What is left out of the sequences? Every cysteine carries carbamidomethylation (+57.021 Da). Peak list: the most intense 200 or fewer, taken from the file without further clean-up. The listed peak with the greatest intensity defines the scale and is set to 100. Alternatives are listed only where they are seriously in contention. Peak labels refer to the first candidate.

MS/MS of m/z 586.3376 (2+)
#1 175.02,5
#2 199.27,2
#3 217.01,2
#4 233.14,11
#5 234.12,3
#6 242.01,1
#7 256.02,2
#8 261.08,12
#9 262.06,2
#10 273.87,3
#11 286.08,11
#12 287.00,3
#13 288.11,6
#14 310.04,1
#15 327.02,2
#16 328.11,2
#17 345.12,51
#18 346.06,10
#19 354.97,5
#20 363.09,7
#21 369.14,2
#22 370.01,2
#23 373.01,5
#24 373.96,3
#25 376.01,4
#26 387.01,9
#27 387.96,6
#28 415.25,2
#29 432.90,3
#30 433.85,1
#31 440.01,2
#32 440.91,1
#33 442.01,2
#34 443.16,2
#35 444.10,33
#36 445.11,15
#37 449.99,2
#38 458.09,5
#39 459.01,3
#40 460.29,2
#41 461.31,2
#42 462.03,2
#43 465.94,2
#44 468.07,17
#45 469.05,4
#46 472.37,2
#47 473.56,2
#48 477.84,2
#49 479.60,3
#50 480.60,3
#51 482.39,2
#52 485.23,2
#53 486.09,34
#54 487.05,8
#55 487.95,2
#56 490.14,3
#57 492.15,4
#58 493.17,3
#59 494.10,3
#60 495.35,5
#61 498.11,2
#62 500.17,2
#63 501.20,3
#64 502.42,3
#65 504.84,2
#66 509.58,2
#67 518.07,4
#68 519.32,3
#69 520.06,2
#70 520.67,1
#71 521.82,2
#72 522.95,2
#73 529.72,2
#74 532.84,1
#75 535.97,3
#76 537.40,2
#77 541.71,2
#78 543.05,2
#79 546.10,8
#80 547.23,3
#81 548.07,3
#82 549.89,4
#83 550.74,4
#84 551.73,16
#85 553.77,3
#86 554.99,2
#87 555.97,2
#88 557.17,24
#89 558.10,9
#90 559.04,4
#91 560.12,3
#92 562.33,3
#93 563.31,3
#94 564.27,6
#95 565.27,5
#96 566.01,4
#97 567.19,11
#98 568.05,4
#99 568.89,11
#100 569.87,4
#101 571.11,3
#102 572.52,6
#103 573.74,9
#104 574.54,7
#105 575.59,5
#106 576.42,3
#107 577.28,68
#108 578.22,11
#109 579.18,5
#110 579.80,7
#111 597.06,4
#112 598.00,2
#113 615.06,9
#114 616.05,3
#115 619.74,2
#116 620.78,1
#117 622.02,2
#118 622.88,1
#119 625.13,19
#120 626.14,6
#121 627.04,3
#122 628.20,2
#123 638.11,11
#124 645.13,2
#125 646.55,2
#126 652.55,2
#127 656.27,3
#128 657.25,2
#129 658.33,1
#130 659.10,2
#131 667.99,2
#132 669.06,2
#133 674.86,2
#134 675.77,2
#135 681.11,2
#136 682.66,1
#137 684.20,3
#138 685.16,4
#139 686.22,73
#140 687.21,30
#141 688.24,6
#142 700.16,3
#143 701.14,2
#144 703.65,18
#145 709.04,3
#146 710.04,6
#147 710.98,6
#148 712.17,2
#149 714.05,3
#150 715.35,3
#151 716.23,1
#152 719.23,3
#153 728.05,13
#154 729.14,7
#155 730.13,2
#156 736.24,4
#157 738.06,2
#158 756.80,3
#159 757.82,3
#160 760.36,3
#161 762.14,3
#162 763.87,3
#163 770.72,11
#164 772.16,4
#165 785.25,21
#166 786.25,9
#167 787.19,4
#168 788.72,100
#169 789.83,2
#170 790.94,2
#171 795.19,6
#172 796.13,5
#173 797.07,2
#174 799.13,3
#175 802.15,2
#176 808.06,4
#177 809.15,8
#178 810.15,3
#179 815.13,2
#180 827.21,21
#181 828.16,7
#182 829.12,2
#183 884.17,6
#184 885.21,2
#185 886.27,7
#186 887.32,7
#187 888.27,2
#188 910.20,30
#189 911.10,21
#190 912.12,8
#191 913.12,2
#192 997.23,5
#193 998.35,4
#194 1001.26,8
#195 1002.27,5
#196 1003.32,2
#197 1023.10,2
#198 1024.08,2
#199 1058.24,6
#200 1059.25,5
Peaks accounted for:
* 686.22 = y6
* 577.28 = precursor-H2O²⁺
* 345.12 = y3
* 486.09 = b5
* 444.10 = y4
* 687.21 = y6 isotope
* 557.17 = y5
* 827.21 = b8
* 785.25 = y7
* 468.07 = b5-H2O
* 728.05 = b7
* 286.08 = b3
* 786.25 = y7 isotope
* 387.01 = b4
* 558.10 = y5 isotope
* 615.06 = b6
* 487.05 = b5 isotope
* 828.16 = b8 isotope
* 729.14 = b7 isotope
* 288.11 = y2
* 175.02 = y1
* 597.06 = b6-H2O
* 469.05 = b5-H2O isotope
* 616.05 = b6 isotope
* 598.00 = b6-H2O isotope
Possible peptides:
1. IGDTVEIVGLR 99%
Calculated monoisotopic mass: 1170.6608 Da
Mass error: -0.2 ppm
Explained intensity: 37%
Bond coverage: 8 of 10
Order not shown by the fragments: I1-D3

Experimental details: The digestion used trypsin. Method used for fragmentation: CID. Fragment masses are of low resolution, good to about 0.5 m/z.